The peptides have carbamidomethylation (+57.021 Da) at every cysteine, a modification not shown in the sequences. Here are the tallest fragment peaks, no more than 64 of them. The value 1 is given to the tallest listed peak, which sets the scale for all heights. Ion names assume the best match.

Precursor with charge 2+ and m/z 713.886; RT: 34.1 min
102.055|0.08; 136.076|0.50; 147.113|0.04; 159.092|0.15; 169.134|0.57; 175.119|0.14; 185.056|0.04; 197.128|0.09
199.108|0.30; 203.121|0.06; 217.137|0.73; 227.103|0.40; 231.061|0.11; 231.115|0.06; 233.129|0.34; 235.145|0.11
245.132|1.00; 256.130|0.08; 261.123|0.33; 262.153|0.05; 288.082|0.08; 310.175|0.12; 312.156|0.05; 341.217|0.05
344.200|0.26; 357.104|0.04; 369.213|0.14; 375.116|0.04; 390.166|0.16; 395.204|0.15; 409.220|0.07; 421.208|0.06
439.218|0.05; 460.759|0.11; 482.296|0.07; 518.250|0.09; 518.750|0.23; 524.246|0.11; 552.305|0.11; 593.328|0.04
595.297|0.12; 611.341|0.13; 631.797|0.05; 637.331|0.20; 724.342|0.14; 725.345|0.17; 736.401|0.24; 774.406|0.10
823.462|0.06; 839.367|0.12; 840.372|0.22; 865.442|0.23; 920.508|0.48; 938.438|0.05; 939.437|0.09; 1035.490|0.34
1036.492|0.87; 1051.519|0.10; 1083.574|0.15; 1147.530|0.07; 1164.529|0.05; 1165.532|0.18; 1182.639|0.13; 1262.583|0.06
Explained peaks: 147.113 -> y1 | 310.175 -> y2 | 439.218 -> y3 | 552.305 -> y4 | 823.462 -> y7 | 920.508 -> y8 | 460.759 -> y8 2+ | 1083.574 -> y9 | 1182.639 -> y10 | 245.132 -> b2 | 344.200 -> b3 | 421.208 -> y3-H2O | 217.137 -> a2 | 256.130 -> PSA internal | 369.213 -> PSAL internal | 482.296 -> PSALL internal | 611.341 -> PSALLE internal | 102.055 -> imm. E | 136.076 -> imm. Y
Peptide call: IMVYPSALLEYK (99%)
PTMs: none; Chemical formula: C68H107N13O18S; Theoretical neutral mass: 1425.7578 Da; Explained intensity: 37%; Backbone bonds with an ion: 8 of 11; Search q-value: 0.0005; Protein: Ribosomal protein L13 (H312_01295, A0A059F2R5); Location: 116-127; Taxon: Anncaliia algerae; Measured neutral mass: 1425.757 Da; Order taken from the database: I1-M2, S6-L8
Apparently also in the isolation window: YPEPVDEWFSR [z=2] - 175.119 -> y1 | 261.123 -> b2 | 262.153 -> y2 | 390.166 -> b3 | 409.220 -> y3 | 595.297 -> y4 | 724.342 -> y5 | 839.367 -> y6 | 938.438 -> y7 | 1035.490 -> y8 | 1164.529 -> y9

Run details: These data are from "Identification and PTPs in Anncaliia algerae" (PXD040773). Biological source: Anncaliia algerae. Experimental condition: material: purified polar tubes from germinated spores; extract: sequential extract: 2.5% SDS, then 2.5% SDS with 100 mM DTT. Protein cleavage by trypsin. Peptides were fragmented with HCD and the spectra were recorded on Q Exactive HF.